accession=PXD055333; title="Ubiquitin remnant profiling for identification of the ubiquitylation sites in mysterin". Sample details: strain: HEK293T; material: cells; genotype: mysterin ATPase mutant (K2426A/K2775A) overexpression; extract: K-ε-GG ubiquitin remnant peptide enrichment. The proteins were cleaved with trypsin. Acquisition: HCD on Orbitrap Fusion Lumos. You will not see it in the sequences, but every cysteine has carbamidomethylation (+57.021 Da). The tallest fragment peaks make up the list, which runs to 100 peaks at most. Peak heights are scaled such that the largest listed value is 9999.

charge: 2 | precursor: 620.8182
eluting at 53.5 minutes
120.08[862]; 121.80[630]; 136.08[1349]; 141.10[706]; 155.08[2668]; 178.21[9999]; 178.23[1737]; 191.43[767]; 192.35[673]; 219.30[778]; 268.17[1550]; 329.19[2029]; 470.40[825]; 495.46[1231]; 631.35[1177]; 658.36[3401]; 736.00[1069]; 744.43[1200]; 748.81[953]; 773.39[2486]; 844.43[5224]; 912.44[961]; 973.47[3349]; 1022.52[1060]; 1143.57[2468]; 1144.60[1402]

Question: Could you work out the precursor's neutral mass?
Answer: It comes to 1239.622 Da, via (m/z − 1.00728) × 2.

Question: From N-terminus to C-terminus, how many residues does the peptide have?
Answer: 11 residues.

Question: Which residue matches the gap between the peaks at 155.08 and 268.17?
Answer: The gap amounts to 113.09; the matching residue is leucine or isoleucine (L/I) at residue mass 113.08.

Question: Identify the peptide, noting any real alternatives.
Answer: PGLEADSK(gg)PGR, 99%

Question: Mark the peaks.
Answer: 844.43 y7 | 658.36 y5 | 973.47 y8 | 155.08 b2 | 773.39 y6 | 1143.57 y10 | 329.19 y3 | 268.17 b3 | 912.44 b8

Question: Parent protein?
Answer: Dynein axonemal assembly factor 5 (DNAAF5, Q86Y56), residues 36 to 46.

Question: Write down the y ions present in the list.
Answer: y3, y5, y6, y7, y8 and y10.

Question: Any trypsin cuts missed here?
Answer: None.

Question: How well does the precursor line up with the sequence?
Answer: The error is +0.9 ppm, given a calculated m/z of 620.8177.